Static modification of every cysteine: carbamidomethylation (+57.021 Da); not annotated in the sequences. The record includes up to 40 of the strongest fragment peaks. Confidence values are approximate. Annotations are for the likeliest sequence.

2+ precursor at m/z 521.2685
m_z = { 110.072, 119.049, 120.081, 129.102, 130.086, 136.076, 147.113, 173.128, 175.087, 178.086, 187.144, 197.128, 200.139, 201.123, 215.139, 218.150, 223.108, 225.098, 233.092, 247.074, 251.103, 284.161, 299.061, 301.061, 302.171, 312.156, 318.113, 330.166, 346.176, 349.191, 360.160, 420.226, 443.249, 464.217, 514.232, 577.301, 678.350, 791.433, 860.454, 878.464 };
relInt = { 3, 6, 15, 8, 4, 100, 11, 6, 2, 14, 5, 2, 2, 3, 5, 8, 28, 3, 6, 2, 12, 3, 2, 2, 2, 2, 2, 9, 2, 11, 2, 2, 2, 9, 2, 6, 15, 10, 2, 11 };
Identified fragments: 129.102 -> y_1-H2O, 130.086 -> y_1-NH3, 136.076 -> imm. Y, 147.113 -> y_1, 187.144 -> internal LT-CO, 197.128 -> internal LT-H2O, 200.139 -> y_2-H2O, 201.123 -> y_2-NH3, 215.139 -> internal LT, 218.150 -> y_2, 223.108 -> a_2, 233.092 -> b_2-H2O, 247.074 -> internal DM, 251.103 -> b_2, 284.161 -> internal SLT-H2O, 302.171 -> internal SLT, 312.156 -> internal TLD-H2O, 318.113 -> internal DMA, 330.166 -> internal TLD, 346.176 -> b_3-H2O, 349.191 -> y_3, 360.160 -> internal LDM, 443.249 -> internal LTLD, 464.217 -> y_4, 577.301 -> y_5, 678.350 -> y_6, 791.433 -> y_7, 860.454 -> y_8-H2O, 878.464 -> y_8
Proposed sequence: YSLTLDMAK
Conf.: 99%
Mods: none
Molecular formula: C46H76N10O15S
Calculated monoisotopic mass: 1040.5212 Da
Intensity explained: 83%
Organism: Salmo salar

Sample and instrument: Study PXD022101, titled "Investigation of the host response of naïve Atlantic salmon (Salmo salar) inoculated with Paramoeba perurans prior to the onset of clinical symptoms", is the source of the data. The specimen is from Salmo salar. Sample conditions: material: blood serum. Peptides were generated by digestion with trypsin. Instrument: Q Exactive, HCD.